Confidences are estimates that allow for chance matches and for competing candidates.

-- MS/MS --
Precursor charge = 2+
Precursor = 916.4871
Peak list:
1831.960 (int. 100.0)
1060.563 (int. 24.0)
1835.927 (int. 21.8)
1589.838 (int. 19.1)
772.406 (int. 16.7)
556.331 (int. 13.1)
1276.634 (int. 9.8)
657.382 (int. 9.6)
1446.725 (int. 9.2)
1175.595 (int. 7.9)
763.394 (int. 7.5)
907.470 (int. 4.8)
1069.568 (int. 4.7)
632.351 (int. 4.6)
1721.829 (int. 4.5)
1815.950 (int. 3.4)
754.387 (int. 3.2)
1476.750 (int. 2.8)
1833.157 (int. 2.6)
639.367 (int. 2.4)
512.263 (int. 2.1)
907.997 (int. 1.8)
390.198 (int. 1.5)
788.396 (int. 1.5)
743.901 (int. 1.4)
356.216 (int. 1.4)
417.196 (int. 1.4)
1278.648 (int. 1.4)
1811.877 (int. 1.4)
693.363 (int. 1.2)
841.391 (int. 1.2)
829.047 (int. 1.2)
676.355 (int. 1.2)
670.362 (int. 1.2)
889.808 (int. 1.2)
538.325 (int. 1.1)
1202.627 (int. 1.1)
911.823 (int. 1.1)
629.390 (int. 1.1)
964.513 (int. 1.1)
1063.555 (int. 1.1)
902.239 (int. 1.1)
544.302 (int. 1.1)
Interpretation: LEIK(+72.02)TDPSIMGGMIVR [about even, 40%]
Explained peaks: y6 at 632.351, y7 at 763.394, y10 at 1060.563, y11 at 1175.595, y12 at 1276.634, y13 at 1476.750, y14 at 1589.838, b3 at 356.216, b4 at 556.331, b5 at 657.382, b6 at 772.406, b9 at 1069.568, b4-H2O at 538.325, b5-H2O at 639.367, b6-H2O at 754.387, a5 at 629.390, parent-H2O(2+) at 907.470, parent at 1831.960, int K(+72.02)TD at 417.196

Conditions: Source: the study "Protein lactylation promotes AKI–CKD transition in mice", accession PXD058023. Sample source (organism): Mus musculus. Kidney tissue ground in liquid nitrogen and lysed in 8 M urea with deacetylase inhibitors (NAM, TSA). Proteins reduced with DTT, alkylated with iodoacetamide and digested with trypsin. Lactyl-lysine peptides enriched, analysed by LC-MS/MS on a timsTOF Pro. Conditions of this sample: material: kidney. Peptides were generated by digestion with trypsin. Spectra were acquired on timsTOF Pro. Where isotope peaks gave a fragment's charge, it was converted to its singly charged m/z.